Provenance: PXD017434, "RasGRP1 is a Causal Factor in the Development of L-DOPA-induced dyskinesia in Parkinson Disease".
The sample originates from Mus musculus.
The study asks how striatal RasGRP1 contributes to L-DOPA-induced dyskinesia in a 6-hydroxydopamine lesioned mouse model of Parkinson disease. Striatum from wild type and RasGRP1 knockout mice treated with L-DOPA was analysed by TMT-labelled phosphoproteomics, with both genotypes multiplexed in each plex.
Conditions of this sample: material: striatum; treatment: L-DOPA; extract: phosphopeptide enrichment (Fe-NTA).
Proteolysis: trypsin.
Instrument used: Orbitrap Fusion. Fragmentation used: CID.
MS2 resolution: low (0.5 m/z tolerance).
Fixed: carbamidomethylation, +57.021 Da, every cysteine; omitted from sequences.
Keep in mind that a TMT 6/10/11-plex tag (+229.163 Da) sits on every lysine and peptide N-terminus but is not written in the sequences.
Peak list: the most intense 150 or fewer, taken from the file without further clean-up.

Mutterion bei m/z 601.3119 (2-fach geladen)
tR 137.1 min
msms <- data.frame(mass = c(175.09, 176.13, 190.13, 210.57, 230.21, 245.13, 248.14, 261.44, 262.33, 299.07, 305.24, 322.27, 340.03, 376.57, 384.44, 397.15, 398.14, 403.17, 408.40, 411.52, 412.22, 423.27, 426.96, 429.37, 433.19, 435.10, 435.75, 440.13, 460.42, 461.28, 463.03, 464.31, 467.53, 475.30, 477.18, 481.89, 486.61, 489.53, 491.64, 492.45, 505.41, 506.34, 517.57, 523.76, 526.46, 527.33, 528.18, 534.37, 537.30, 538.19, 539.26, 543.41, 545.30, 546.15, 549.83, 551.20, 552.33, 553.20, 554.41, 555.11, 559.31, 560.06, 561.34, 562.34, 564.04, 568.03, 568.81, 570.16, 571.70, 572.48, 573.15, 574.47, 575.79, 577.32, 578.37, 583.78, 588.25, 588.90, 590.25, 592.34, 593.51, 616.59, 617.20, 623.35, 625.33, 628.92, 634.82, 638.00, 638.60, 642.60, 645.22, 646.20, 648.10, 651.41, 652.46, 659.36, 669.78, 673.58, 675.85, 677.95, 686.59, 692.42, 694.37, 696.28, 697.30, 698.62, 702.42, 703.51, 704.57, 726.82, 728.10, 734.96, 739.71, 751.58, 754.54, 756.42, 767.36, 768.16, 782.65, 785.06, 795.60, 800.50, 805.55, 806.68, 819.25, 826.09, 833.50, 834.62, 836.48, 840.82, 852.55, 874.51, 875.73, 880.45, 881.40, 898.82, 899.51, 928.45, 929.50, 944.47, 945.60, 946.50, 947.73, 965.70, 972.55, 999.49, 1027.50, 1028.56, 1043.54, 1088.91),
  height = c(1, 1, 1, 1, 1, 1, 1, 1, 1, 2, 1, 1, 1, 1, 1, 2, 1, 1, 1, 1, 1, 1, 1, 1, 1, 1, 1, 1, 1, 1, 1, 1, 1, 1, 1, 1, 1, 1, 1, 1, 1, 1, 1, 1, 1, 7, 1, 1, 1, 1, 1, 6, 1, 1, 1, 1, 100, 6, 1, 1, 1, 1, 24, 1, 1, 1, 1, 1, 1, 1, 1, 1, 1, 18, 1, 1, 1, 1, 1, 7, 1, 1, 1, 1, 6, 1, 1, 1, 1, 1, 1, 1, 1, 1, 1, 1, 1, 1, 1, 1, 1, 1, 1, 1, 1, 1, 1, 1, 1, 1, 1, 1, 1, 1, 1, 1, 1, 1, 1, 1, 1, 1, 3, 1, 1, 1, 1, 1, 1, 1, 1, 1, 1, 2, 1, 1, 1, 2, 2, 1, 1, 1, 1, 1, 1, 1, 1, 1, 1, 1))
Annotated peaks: prec-H3PO4 2+ = 552.33, y5 = 577.32, b3-H3PO4 = 527.33, prec-H2O 2+ = 592.34, b3 = 625.33, y7 = 805.55, b7-H3PO4 = 929.50, b6 = 880.45, y5 13C = 578.37, b3-H3PO4 13C = 528.18, y7 13C = 806.68, b6 13C = 881.40
Possible peptides:
- S[Phospho]IDAALFR (0.99)
PTMs: phosphorylation on S1
Calculated mass: 1200.6107 Da
Source protein: Proline-rich transmembrane protein 3 (Prrt3, Q6PE13)
Position in protein: 806-813
Taxon: Mus musculus
Neutral mass: 1200.609 Da
Residues whose order the peaks leave open: I2-D3, A4-L6, F7-R8